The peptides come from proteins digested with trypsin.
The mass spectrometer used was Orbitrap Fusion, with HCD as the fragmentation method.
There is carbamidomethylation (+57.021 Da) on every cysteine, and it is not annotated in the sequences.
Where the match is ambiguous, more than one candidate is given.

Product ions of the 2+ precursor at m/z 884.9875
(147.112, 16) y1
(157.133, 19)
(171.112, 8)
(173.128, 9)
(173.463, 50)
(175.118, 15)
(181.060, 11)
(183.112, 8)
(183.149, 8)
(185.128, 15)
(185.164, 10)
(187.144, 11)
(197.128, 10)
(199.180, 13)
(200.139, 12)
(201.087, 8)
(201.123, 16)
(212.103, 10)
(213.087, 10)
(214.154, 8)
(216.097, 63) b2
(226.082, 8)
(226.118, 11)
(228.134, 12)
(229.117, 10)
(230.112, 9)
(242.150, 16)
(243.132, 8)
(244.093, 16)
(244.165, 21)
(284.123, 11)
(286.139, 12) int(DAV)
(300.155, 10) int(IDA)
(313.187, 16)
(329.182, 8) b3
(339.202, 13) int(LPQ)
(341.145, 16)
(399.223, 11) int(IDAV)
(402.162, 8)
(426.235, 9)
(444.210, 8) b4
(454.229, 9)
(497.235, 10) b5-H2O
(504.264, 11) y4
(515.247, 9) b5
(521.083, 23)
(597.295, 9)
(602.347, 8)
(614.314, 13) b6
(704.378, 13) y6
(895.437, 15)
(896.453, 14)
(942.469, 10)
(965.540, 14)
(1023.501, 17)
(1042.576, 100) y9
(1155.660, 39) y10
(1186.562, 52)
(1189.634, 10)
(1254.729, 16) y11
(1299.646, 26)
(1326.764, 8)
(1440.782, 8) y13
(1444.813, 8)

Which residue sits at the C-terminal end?
That is lysine (K).

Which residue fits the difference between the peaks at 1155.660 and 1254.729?
Observed 99.069, residue mass 99.068, matched to valine (V).

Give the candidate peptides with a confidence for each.
SQIDAVLPQITVEEVK - 99%